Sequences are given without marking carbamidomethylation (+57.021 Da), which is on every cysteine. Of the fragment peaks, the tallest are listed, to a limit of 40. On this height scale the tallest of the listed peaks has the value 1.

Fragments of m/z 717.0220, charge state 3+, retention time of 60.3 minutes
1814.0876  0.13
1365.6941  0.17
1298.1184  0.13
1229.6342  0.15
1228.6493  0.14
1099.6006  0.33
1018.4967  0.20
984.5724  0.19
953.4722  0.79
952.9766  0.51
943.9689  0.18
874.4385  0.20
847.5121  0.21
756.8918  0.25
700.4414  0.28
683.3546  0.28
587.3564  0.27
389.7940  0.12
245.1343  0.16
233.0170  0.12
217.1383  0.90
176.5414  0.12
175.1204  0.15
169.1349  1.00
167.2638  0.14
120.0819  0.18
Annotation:
175.1204 → y1
587.3564 → y5
700.4414 → y6
847.5121 → y7
984.5724 → y8
1099.6006 → y9
1228.6493 → y10
1365.6941 → y11
683.3546 → y11++
756.8918 → y12++
952.9766 → y16++
1018.4967 → y17++
245.1343 → b2
943.9689 → y16-H2O++
217.1383 → a2
120.0819 → immonium F
953.4722 → y16++ M+1
Call: LMGTSFFHEDHFLGLLER
Match confidence: high
Error: -1.0 ppm | Source protein: (E3-independent) E2 ubiquitin-conjugating enzyme (LOC113508721, A0A7E5X590) | Protein's organism: Trichoplusia ni

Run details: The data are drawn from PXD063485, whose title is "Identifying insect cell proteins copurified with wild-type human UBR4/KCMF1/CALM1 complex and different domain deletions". The material is from Trichoplusia ni. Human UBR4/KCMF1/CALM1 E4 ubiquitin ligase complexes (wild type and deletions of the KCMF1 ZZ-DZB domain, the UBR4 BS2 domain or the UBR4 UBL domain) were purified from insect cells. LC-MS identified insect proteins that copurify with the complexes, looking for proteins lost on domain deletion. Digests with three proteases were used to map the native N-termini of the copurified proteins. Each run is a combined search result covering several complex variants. The sample: strain: High Five cells; material: purified recombinant human UBR4/KCMF1/CALM1 complex with copurified insect proteins; extract: HisTrap affinity and size-exclusion purification. Cleaved with trypsin. The spectra come from Orbitrap Exploris 480, and fragmentation was by HCD.